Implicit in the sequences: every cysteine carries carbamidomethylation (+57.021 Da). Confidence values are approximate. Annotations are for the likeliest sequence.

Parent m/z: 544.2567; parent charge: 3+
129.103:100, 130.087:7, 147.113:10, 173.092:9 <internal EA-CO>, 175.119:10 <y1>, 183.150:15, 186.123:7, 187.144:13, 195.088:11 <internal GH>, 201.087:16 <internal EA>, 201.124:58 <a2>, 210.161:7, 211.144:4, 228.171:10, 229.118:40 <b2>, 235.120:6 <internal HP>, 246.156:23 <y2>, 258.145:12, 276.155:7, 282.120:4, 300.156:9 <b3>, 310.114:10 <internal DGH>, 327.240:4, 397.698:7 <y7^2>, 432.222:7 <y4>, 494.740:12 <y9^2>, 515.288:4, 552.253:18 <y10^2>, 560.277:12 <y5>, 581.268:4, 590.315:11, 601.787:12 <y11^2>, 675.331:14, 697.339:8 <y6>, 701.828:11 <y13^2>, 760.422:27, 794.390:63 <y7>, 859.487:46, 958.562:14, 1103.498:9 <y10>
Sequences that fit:
  VEAEVDGHPHQGEAR (confidence 99%)
Modified residues: none; Intensity explained: 52%; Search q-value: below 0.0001; Source protein: Alpha-2-macroglobulin (MXAN_0585, Q1DES0); Position in protein: 378-392; Taxon: Myxococcus xanthus; Precursor neutral mass: 1629.748 Da; Order not fixed by the main ion series: V1-E2, G7-H8, G12-E13
Probable second peptide in the scan: KVVGLGKEEK, charge 2, m/z 543.83; its peaks: y1 at 147.113, b2 at 228.171, y2 at 276.155, b3 at 327.240, y5 at 590.315, y7 at 760.422, y8 at 859.487, y9 at 958.562

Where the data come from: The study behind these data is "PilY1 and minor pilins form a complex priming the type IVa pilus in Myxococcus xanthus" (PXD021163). Organism: Myxococcus xanthus DK 1622. The sample: strain: DK1622 derivative. The peptides come from proteins digested with trypsin. The mass spectrometer used for acquisition was Q Exactive.